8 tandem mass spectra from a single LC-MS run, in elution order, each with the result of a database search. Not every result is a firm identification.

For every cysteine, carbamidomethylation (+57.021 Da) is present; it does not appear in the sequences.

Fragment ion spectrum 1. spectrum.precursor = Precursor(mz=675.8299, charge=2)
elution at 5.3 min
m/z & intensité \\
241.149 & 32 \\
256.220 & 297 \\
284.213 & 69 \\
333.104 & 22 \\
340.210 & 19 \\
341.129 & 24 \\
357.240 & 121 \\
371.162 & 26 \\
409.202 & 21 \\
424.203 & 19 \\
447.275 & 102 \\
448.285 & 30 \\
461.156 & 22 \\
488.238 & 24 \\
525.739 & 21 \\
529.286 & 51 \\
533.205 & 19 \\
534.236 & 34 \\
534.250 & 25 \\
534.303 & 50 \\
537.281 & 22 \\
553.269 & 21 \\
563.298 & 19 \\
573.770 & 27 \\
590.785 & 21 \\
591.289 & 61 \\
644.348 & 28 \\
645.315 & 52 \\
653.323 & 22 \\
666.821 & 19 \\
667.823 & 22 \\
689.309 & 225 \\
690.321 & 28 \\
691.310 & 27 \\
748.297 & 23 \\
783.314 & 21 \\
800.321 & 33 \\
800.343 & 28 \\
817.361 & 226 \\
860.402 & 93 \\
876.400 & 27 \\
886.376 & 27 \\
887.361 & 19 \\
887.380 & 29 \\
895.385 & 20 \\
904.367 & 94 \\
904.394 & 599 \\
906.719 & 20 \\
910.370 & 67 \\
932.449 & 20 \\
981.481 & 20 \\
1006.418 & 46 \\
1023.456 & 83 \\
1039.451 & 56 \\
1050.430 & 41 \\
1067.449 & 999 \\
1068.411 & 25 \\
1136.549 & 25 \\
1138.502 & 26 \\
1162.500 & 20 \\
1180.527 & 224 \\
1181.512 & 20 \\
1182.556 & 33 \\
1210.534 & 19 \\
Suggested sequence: unidentified

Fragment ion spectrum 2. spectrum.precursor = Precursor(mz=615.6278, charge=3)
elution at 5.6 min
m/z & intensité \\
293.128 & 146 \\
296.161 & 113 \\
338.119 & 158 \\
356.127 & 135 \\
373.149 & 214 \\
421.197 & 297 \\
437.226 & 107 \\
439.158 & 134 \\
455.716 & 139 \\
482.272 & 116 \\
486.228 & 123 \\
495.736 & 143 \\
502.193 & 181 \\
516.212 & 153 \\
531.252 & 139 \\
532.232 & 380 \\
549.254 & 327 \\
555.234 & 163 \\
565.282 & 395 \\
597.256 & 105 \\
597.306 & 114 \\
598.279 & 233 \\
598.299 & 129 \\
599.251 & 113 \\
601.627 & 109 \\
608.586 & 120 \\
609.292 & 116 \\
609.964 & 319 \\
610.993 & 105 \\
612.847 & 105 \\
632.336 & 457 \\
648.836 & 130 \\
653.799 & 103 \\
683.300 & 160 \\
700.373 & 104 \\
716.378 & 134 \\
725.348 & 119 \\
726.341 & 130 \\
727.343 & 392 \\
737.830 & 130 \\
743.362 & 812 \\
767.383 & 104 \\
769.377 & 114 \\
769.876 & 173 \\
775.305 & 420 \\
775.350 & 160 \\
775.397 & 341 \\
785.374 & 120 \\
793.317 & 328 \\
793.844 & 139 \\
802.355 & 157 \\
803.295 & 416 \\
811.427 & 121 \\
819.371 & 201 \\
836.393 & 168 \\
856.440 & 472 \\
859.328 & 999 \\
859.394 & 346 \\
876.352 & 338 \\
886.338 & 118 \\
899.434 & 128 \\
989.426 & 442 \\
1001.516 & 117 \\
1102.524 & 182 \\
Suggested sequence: not identified

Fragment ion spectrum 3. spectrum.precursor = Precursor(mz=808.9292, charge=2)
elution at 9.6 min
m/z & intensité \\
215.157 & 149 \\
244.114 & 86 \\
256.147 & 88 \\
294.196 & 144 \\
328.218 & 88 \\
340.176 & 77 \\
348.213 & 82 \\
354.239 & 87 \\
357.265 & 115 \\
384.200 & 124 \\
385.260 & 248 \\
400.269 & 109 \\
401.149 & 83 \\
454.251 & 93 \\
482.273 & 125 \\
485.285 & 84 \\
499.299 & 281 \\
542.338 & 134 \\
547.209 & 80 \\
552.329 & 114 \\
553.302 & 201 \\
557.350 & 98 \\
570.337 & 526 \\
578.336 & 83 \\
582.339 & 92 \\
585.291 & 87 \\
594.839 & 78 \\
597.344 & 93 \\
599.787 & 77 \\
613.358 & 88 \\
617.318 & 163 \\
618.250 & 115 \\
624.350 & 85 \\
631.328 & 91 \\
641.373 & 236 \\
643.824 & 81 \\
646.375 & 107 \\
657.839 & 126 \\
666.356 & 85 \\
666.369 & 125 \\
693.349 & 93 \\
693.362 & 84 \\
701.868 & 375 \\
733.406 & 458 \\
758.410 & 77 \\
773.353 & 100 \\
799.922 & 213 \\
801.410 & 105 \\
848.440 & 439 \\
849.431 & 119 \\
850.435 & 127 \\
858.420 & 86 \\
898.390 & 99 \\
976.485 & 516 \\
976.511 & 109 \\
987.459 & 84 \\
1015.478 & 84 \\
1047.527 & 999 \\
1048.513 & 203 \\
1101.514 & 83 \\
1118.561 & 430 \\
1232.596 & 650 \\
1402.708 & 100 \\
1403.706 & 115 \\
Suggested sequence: no peptide assigned

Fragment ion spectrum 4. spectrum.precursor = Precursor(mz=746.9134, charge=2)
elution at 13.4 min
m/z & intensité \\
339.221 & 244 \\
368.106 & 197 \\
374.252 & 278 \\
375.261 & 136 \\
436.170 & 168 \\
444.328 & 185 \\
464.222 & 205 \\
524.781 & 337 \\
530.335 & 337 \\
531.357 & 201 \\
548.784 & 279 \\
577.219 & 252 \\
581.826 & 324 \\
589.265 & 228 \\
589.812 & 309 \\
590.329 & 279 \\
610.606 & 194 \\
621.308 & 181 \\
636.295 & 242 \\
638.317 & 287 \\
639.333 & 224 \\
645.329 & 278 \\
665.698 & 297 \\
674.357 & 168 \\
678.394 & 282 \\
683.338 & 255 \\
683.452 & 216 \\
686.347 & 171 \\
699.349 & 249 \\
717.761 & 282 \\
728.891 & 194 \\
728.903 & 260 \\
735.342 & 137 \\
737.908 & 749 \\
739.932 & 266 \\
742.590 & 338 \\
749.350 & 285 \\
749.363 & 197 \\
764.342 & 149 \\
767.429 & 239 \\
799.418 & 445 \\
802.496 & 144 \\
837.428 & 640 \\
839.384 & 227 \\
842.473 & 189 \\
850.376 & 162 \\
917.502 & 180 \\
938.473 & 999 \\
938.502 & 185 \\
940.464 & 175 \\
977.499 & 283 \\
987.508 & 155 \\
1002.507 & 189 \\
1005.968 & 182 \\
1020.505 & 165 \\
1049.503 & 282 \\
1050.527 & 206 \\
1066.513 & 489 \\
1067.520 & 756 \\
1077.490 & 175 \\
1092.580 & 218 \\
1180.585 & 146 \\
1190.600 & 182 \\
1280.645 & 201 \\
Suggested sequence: VLTIQTCFGVAVGK
Estimated confidence: 80%
Other candidates: something else (prob. 20%)
Identified fragments:
| m/z | ion |
|---|---|
| 530.335 | y6 |
| 737.908 | prec-H2O^2+ |
| 837.428 | y8 |
| 938.473 | y9 |
| 1002.507 | b9-H2O |
| 1020.505 | b9 |
| 1049.503 | y10-NH3 |
| 1280.645 | y12 |

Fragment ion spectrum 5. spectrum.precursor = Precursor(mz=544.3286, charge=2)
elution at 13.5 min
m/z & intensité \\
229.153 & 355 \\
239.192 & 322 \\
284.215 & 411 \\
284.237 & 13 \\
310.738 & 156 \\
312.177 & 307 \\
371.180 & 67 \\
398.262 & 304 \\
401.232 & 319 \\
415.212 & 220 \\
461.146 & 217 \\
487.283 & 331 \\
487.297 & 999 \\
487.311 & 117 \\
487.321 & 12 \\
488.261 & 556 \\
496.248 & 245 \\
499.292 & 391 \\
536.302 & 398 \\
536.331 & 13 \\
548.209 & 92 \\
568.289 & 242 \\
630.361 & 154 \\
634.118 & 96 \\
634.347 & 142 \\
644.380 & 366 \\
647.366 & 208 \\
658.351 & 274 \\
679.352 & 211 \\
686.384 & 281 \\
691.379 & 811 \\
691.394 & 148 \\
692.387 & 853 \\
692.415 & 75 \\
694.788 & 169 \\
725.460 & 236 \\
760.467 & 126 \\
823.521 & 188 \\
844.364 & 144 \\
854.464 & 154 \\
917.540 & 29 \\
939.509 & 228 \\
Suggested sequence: VALIGFPSVGK
Estimated confidence: 70%
Other candidates: something else (prob. 30%)
Identified fragments:
| m/z | ion |
|---|---|
| 487.283 | y5 |
| 634.347 | y6 |
| 691.379 | y7 |
| 917.540 | y9 |

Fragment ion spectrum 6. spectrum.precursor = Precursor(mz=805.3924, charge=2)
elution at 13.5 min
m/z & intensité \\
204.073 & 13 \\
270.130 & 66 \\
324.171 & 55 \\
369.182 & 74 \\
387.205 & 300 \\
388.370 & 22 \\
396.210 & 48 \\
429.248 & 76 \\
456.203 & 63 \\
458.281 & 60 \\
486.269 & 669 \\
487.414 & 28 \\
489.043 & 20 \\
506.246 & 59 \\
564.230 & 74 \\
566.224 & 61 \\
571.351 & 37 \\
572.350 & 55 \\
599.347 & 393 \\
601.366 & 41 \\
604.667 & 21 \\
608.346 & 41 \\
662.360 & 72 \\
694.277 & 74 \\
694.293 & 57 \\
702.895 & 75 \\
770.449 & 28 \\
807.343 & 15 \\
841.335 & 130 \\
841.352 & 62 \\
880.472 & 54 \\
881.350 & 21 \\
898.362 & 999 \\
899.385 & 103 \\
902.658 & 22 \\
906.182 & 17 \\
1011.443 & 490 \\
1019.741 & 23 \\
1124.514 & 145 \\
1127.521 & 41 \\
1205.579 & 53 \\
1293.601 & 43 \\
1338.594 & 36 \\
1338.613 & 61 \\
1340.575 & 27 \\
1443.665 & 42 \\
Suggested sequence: none found

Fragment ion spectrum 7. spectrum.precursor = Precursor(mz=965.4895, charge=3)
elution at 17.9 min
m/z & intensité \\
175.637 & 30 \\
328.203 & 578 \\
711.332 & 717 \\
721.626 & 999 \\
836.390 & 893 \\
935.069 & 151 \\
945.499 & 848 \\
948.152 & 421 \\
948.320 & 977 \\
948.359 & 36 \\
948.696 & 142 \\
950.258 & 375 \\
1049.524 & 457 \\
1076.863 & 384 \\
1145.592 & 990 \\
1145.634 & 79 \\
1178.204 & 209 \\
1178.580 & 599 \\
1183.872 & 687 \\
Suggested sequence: no confident match

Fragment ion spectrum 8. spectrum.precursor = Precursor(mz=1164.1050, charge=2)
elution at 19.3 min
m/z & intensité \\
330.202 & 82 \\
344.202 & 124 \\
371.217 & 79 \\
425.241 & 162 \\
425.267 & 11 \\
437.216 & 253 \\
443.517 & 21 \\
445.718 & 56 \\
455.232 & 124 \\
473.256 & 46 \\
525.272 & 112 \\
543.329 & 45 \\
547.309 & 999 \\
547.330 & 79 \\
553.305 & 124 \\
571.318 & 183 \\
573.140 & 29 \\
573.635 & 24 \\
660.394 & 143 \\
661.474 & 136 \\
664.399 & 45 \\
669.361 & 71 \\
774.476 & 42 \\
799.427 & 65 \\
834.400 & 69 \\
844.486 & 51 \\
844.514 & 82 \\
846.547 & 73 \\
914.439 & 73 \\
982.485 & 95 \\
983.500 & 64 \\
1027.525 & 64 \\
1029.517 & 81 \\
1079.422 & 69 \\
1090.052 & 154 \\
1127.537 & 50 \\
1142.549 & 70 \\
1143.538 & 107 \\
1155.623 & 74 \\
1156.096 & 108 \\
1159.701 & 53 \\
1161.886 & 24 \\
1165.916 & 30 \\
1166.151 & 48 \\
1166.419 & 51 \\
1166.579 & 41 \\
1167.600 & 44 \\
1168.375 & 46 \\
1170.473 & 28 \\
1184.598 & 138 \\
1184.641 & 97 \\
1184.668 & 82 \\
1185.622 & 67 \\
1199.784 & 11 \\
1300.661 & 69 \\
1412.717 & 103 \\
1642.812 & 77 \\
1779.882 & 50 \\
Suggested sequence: unidentified

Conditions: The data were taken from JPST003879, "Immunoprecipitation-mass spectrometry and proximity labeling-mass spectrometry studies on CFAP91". The sample was prepared from Mus musculus. Recorded for this sample: method: nanoLC-MS/MS, timsTOF Pro. Protease: trypsin.